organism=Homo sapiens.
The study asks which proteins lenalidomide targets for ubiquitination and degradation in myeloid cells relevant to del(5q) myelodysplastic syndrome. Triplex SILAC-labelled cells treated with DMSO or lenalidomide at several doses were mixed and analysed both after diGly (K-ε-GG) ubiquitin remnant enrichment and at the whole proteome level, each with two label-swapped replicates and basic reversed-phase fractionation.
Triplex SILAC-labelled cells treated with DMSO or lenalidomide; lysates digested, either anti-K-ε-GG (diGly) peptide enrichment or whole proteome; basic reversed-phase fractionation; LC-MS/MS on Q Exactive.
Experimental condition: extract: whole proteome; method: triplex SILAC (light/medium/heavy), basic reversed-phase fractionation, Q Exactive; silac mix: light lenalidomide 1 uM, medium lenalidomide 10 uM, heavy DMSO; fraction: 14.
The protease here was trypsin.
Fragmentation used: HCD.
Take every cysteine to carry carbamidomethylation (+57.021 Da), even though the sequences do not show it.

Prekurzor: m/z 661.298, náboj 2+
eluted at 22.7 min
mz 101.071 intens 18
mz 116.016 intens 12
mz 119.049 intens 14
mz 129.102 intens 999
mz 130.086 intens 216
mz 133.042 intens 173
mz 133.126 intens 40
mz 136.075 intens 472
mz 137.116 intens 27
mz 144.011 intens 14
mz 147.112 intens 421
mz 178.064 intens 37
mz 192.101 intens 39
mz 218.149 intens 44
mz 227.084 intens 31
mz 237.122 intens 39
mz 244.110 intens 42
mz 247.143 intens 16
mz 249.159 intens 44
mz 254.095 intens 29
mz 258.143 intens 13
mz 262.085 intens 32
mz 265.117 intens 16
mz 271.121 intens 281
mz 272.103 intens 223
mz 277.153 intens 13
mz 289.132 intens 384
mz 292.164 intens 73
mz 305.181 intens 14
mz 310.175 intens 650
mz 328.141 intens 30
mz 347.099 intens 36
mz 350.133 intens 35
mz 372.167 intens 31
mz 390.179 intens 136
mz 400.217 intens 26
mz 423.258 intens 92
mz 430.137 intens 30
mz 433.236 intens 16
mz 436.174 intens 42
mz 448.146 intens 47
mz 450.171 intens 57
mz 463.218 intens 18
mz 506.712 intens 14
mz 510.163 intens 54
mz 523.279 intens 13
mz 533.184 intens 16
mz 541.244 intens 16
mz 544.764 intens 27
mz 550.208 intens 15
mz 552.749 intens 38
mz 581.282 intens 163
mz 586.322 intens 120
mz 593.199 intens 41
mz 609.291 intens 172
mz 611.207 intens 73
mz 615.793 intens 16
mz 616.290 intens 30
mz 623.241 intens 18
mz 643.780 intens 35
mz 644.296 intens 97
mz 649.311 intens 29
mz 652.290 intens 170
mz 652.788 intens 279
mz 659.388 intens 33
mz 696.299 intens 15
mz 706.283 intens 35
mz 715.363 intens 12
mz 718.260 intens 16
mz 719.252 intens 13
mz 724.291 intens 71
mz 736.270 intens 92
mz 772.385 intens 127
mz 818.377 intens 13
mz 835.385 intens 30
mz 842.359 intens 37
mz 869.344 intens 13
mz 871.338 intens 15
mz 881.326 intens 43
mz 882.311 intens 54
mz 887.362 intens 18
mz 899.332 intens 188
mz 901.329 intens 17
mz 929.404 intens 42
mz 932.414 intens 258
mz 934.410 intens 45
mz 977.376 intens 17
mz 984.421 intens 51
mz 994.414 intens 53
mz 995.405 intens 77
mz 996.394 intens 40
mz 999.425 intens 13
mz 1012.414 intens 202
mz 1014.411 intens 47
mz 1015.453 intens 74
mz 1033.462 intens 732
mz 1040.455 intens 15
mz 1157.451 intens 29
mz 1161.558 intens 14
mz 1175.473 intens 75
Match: CKTCGEYIYK (confidence 99%)
Modified residues: only the fixed ones
Share of listed intensity explained: 80%
Cleavages seen: 9 of 9
Protein match: Splicing factor YJU2 (YJU2, Q9BW85)
Location: 43-52
Taxon: Homo sapiens
Neutral mass: 1320.581 Da
Residues the ladder does not order: none
Fragment assignments:
129.102  y1-H2O
130.086  y1-NH3
133.042  a1
136.075  imm Y
147.112  y1
249.159  internal YI-CO
262.085  internal TC
271.121  b2-H2O
272.103  b2-NH3
277.153  internal YI
289.132  b2
292.164  y2-H2O
310.175  y2
347.099  internal CGE
350.133  internal GEY
372.167  b3-H2O
390.179  b3
423.258  y3
448.146  internal TCGE
450.171  b7²⁺
463.218  internal GEYI
506.712  b8²⁺
510.163  internal CGEY
533.184  b4-NH3
550.208  b4
581.282  y9²⁺
586.322  y4
652.290  parent-H2O²⁺
652.788  parent-NH3²⁺
715.363  y5
718.260  b6-H2O
719.252  b6-NH3
736.270  b6
772.385  y6
871.338  a7
881.326  b7-H2O
882.311  b7-NH3
899.332  b7
932.414  y7
984.421  a8
994.414  b8-H2O
1012.414  b8
1015.453  y8-H2O
1033.462  y8
1161.558  y9
1175.473  b9